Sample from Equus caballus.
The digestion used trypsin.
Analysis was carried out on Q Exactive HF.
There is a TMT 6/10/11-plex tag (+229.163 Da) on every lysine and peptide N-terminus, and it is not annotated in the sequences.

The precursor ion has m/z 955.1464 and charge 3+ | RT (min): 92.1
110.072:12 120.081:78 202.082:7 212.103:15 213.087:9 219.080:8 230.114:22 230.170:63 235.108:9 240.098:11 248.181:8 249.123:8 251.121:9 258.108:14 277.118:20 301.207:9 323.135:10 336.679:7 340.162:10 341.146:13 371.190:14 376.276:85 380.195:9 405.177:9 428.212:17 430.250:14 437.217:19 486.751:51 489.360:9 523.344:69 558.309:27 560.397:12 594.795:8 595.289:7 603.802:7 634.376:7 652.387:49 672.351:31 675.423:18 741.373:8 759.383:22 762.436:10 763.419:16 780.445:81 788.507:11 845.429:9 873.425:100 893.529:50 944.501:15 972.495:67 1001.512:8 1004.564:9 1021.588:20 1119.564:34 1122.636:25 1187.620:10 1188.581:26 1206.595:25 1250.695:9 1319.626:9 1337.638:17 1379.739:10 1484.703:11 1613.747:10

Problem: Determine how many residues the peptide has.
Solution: Residues: 21.

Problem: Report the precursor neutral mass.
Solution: 2862.417 Da, i.e. (m/z − 1.00728) × 3.

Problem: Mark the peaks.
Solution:
  376.276 y1 +K
  523.344 y2 +F
  652.387 y3 +E
  780.445 y4 +Q
  893.529 y5 +I
  1021.588 y6 +Q
  1122.636 y7 +T
  1250.695 y8 +Q
  1379.739 y9 +E
  301.207 b1 +A
  430.250 b2 +E
  558.309 b4 +GA
  672.351 b5 +N
  759.383 b6 +S
  873.425 b7 +N
  972.495 b8 +V
  1119.564 b9 +F
  1206.595 b10 +S
  1337.638 b11 +M
  1484.703 b12 +F
  1613.747 b13 +E
  634.376 y3-H2O
  762.436 y4-H2O
  763.419 y4-NH3
  1004.564 y6-NH3
  741.373 b6-H2O
  1188.581 b10-H2O
  1319.626 b11-H2O
  845.429 a7
  944.501 a8
  202.082 int. NS
  212.103 int. QT-H2O
  219.080 int. SM
  230.114 int. QT
  235.108 int. FS
  240.098 int. EQ-H2O
  249.123 int. FE-CO
  258.108 int. EQ
  277.118 int. FE
  371.190 int. IQE
  405.177 int. FEQ
  120.081 immonium F
  230.170 cleaved tag

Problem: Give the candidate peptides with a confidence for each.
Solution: {"AEGANSNVFSMFEQTQIQEFK": "firm"}